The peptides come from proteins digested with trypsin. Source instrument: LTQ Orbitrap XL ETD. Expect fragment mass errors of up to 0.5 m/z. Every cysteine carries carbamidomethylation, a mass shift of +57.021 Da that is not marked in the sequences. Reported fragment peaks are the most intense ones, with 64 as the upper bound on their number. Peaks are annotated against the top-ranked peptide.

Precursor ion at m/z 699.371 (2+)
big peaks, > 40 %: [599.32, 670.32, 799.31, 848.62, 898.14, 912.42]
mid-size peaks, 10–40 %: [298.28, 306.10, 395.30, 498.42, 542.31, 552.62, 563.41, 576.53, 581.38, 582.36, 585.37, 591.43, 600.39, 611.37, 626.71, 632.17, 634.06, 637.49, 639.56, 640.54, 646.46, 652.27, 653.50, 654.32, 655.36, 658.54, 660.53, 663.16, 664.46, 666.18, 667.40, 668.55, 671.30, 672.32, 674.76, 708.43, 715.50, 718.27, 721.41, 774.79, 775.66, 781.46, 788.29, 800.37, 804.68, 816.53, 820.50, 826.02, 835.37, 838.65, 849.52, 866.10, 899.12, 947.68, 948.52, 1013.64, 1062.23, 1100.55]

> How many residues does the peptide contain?
13 amino acid residues.

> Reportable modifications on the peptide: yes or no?
Yes (oxidation on M11).

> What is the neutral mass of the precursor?
From (m/z − 1.00728) × 2 we get 1396.727 Da.

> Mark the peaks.
799.31 → y7
599.32 → b6 or y5
912.42 → y8
670.32 → y6
800.37 → y7+i
542.31 → y4
671.30 → y6+i
581.38 → b6-18
781.46 → b8-18
1100.55 → y10
652.27 → y6-18
395.30 → y3
298.28 → b3

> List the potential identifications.
VVVSTIEAGFM(ox)TK (confidence 99%)